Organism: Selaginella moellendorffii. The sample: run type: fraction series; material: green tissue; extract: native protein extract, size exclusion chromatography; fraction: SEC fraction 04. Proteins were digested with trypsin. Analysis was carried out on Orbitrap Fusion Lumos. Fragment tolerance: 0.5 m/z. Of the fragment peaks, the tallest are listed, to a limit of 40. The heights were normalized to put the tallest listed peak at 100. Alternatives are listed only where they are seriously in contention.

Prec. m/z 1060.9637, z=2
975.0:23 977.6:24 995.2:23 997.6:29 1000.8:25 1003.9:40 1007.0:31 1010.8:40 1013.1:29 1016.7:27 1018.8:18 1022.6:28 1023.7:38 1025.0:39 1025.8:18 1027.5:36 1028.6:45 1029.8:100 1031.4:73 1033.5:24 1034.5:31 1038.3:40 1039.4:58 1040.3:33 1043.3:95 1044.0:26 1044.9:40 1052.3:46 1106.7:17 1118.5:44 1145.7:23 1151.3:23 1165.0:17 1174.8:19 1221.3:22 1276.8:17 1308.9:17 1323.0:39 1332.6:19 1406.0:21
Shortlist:
- EAEKEEEDALAADESGGASGR: 0.60
- another sequence or form: 0.40
Observed mass: 2119.913 Da
Annotation: 977.6 y11; 1031.4 b9; 1052.3 parent-H2O²⁺